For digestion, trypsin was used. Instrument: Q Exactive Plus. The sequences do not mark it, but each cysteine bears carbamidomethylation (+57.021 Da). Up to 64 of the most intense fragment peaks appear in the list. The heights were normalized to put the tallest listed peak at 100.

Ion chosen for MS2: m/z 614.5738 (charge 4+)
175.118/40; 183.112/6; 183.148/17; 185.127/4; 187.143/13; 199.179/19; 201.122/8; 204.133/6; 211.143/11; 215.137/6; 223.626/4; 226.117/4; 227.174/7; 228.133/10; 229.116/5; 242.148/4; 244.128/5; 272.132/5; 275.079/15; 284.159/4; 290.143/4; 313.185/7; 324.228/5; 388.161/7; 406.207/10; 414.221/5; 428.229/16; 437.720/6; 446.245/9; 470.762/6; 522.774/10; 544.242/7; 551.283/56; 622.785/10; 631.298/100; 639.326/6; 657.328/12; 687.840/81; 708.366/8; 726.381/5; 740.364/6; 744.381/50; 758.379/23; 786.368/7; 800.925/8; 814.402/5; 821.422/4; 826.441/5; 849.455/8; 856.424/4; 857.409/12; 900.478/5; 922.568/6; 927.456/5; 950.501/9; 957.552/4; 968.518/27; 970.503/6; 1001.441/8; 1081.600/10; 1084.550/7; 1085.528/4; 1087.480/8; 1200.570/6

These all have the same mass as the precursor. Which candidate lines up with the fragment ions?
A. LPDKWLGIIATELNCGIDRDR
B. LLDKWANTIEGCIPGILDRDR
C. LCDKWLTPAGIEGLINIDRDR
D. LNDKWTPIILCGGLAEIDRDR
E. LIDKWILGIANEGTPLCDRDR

D

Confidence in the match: 99%
Peak labels: 175.118: y1, 183.148: int PI-28, 185.127: int LA, 199.179: int II-28, 201.122: int ID-28, 211.143: int PI, 223.626: y3^2+, 227.174: int II, 228.133: b2, 229.116: int ID, 242.148: int GLA, 244.128: int DK, 272.132: y2-18, 275.079: int CGG, 290.143: y2, 324.228: int PII, 388.161: int LCGG, 437.720: y7^2+, 446.245: y3, 522.774: y9^2+, 544.242: y4-17, 551.283: y10^2+, 622.785: y11-17^2+, 631.298: y11^2+, 639.326: b5-18, 657.328: b5, 687.840: y12^2+, 740.364: b6-18, 744.381: y13^2+, 758.379: b6, 786.368: y6-17, 800.925: y14^2+, 849.455: y15^2+, 856.424: y7-18, 857.409: y7-17, 950.501: b8-18, 968.518: b8, 1081.600: b9